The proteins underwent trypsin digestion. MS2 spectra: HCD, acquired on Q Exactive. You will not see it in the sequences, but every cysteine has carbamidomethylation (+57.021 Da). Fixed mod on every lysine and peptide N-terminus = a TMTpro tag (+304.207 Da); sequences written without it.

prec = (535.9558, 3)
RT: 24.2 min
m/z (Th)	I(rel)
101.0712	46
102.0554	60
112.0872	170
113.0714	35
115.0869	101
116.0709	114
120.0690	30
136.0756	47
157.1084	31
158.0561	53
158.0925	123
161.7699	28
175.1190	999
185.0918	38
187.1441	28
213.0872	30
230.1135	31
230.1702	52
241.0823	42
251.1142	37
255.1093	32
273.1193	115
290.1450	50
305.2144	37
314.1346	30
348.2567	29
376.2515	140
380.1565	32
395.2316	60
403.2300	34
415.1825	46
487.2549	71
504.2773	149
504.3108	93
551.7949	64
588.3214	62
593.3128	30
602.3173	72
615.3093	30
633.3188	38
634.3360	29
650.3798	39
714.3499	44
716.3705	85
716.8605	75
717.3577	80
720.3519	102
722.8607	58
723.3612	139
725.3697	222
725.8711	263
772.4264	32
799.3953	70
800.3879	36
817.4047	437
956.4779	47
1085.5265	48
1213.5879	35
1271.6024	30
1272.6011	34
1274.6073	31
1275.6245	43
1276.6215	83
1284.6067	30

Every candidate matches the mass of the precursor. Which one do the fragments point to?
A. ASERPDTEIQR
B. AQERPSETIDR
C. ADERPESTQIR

(B)
b and y ion matches: 3 for A, 14 for B and 3 for C.

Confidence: 99%
Ions assigned: y1 = 175.1190; y7 = 817.4047; Imm-R-NH3 = 112.0872; y4 = 504.2773; b1 = 376.2515; y1-NH3 = 158.0925; y2-NH3 = 273.1193; y6 = 720.3519; b2 = 504.3108; b10(2+) = 716.3705; b8(2+) = 602.3173; y8(2+) = 487.2549; y7-H2O = 799.3953; b7(2+) = 551.7949; Imm-E = 102.0554; b4(2+) = 395.2316; y2 = 290.1450; y9-NH3 = 1085.5265; y8-NH3 = 956.4779; Imm-Q = 101.0712; internal-PSET = 415.1825; y5 = 633.3188; internal-PS = 185.0918; cleaved tag = 305.2144; y10-NH3 = 1213.5879; y3 = 403.2300; b4-NH3 = 772.4264; y1-H2O = 157.1084; y5-H2O = 615.3093; b8-H2O(2+) = 593.3128; internal-PSE = 314.1346; a1 = 348.2567